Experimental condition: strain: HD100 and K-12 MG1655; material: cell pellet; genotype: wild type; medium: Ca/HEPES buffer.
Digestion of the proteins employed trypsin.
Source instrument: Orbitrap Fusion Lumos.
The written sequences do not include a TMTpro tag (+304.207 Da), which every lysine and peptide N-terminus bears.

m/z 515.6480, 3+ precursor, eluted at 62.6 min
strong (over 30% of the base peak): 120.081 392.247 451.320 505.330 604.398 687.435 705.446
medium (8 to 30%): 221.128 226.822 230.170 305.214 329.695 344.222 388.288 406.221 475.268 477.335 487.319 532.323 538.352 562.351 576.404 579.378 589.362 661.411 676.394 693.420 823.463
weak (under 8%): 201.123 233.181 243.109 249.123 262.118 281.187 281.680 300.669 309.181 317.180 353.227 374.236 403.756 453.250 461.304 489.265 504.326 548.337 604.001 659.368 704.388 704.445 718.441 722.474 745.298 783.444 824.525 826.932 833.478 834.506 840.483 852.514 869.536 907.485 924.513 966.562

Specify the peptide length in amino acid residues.
Peptide length = 8 residues.

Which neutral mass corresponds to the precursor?
Taking the proton mass 1.00728 off the m/z and then multiplying by 3 gives 1543.922 Da.

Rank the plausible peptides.
SIVTFNQK [confident, 99%]

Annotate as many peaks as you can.
120.081 Imm-F
201.123 int VT
221.128 int TF-CO
243.109 int NQ
249.123 int TF
262.118 int FN
281.680 y2-NH3++
305.214 cleaved tag
392.247 b1
451.320 y1
477.335 a2
487.319 b2-H2O
505.330 b2
562.351 y2-NH3
576.404 a3
579.378 y2
604.398 b3
676.394 y3-NH3
687.435 b4-H2O
693.420 y3
705.446 b4
823.463 y4-NH3
824.525 a5
834.506 b5-H2O
840.483 y4
852.514 b5
924.513 y5-NH3
966.562 b6

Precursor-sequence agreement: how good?
Error +0.2 ppm vs. calculated m/z 515.6479.